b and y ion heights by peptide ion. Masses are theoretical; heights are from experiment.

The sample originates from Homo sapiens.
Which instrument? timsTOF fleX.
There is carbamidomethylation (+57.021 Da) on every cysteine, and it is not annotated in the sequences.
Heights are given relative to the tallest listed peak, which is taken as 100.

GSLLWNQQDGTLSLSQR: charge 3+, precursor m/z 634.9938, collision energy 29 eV
<peaks>
258.145 = 41 b3
352.208 = 63 y6++
371.229 = 21 b4
390.210 = 82 y3
402.732 = 73 y7++
503.294 = 55 y4
552.786 = 46 y10++
557.308 = 40 b5
590.326 = 100 y5
616.815 = 30 y11++
671.351 = 48 b6
703.410 = 45 y6
766.876 = 70 y13++
799.410 = 37 b7
804.457 = 27 y7
823.418 = 49 y14++
861.479 = 9 y8
927.468 = 42 b8
976.506 = 38 y9
1042.495 = 44 b9
1099.517 = 7 b10
1104.564 = 20 y10
1200.564 = 27 b11
1232.623 = 7 y11
1400.680 = 31 b13
</peaks>

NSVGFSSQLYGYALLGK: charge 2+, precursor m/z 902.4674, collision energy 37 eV
<peaks>
317.218 = 86 y3
501.340 = 65 y5
505.241 = 72 b5
592.273 = 56 b6
664.403 = 38 y6
721.424 = 51 y7
807.363 = 95 b8
884.488 = 100 y8
920.447 = 62 b9
997.572 = 44 y9
1083.510 = 66 b10
1125.630 = 71 y10
1212.662 = 11 y11
1299.694 = 46 y12
1303.595 = 76 b12
1503.784 = 27 y14
</peaks>

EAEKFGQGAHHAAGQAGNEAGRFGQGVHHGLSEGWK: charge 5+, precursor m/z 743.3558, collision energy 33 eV
<peaks>
303.150 = 63 b5++
390.214 = 59 y3
519.256 = 94 y4
525.759 = 93 y9++
596.778 = 100 b11++
605.293 = 79 b5
606.288 = 97 y5
632.297 = 97 b12++
719.372 = 99 y6
776.394 = 79 y7
913.453 = 77 y8
945.928 = 56 b19++
981.446 = 72 b20++
1055.490 = 80 b10
1062.012 = 94 y20++
1225.589 = 31 y24++
</peaks>

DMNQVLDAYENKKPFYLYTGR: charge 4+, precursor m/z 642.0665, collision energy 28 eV
<peaks>
361.118 = 45 b3
489.176 = 43 b4
496.251 = 44 y4
572.811 = 100 y9++
588.245 = 53 b5
609.336 = 54 y5
636.859 = 65 y10++
693.880 = 58 y11++
758.401 = 29 y12++
875.452 = 38 y14++
932.965 = 39 y15++
989.507 = 32 y16++
1016.520 = 78 y8
1039.041 = 41 y17++
1144.615 = 35 y9
1179.499 = 17 b10
1272.710 = 21 y10
1386.753 = 29 y11
1678.859 = 17 y13
</peaks>

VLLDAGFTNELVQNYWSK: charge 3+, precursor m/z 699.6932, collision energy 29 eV
<peaks>
583.287 = 38 y4
697.330 = 27 y5
825.389 = 100 y6
924.457 = 11 y7
931.488 = 15 b9
942.960 = 52 y16++
1037.542 = 20 y8
1060.531 = 49 b10
1166.584 = 11 y9
1173.615 = 25 b11
</peaks>

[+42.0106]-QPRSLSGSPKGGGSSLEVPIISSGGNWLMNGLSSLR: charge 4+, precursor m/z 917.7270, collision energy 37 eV
<peaks>
624.346 = 75 b5
951.499 = 34 y18++
1080.580 = 12 b10
1089.082 = 100 b22++
1194.623 = 11 b12
1237.639 = 46 y24++
1294.661 = 11 y26++
1491.737 = 42 y14
</peaks>

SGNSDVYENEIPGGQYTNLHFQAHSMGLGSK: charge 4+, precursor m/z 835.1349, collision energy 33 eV
<peaks>
461.163 = 35 b5
560.231 = 68 b6
650.317 = 54 y12++
679.344 = 25 y7
814.404 = 32 y15++
895.936 = 22 y16++
966.380 = 19 b9
1016.987 = 47 y19++
1065.513 = 100 y20++
1095.422 = 33 b10
1208.507 = 40 b11
1243.598 = 20 y23++
1299.626 = 21 y12
</peaks>

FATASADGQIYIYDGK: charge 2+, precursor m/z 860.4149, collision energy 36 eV
<peaks>
204.134 = 7 y2
319.161 = 61 y3
320.160 = 56 b3
391.198 = 43 b4
478.230 = 42 b5
482.225 = 100 y4
549.267 = 34 b6
595.309 = 37 y5
664.294 = 32 b7
758.372 = 28 y6
849.374 = 63 b9
871.456 = 36 y7
962.458 = 42 b10
999.515 = 38 y8
1056.536 = 40 y9
1125.521 = 18 b11
1171.563 = 38 y10
1238.605 = 28 b12
1242.600 = 15 y11
1329.632 = 9 y12
1400.669 = 30 y13
1501.717 = 26 y14
1516.695 = 15 b14
</peaks>

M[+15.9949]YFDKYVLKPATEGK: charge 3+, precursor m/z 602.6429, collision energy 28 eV
<peaks>
422.250 = 49 y8++
434.225 = 51 y4
458.174 = 19 b3
505.262 = 52 y5
602.314 = 33 y6
602.807 = 70 b9++
617.364 = 27 y11++
651.334 = 87 b10++
701.296 = 21 b5
748.411 = 100 y13++
801.897 = 44 b13++
843.493 = 46 y8
864.360 = 57 b6
963.428 = 27 b7
1076.512 = 34 b8
1204.607 = 49 b9
</peaks>

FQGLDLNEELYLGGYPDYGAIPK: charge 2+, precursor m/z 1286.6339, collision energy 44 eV
<peaks>
244.166 = 84 y2
446.240 = 94 b4
561.267 = 81 b5
648.372 = 59 y6
860.451 = 100 y8
917.436 = 26 b8
1046.479 = 37 b9
1080.536 = 76 y10
1137.557 = 18 y11
1159.563 = 28 b10
1250.642 = 18 y12
</peaks>